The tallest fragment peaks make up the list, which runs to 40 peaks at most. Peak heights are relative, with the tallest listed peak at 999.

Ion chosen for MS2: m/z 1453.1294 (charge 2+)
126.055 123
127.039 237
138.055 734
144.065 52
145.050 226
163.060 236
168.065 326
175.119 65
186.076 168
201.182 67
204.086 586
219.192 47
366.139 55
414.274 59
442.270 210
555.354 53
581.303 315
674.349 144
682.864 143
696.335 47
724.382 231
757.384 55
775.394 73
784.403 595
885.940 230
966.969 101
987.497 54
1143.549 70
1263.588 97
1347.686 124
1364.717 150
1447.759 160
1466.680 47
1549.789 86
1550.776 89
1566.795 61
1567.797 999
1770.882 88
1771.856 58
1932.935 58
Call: (+304.21)-HLN(+1540.53)DTFSAR - fairly high, 90%
Chemical formula: C110[13C]7H189N20[15N]O63 | Mass error: +0.2 ppm | Explained intensity: 69% | Bonds covered: 5 of 8 | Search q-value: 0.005 | Precursor neutral mass: 2904.244 Da | Residues whose order the peaks leave open: T5-A8
Peak assignments: Y1 = 1567.797; HexNAc fragment = 138.055; Y1^2 = 784.403; HexNAc = 204.086; HexNAc-2H2O = 168.065; y5 = 581.303; Y2^2 = 885.940; b1 = 442.270; HexNAc-H2O = 186.076; Y0 = 1364.717; Y0^2 = 682.864; Y3^2 = 966.969; Y2 = 1770.882; y1 = 175.119; a1 = 414.274; Y3 = 1932.935; HexHexNAc = 366.139; b2 = 555.354; HexNAc fragment = 144.065; y6 = 696.335

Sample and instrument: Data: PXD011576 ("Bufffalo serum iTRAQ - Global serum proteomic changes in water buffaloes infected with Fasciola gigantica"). The sample was obtained from Bos taurus. Sample conditions: material: serum; extract: abundant protein depletion (ProteoMiner), tryptic peptides. Proteolysis: trypsin. Spectra from LTQ Orbitrap, fragmentation method HCD.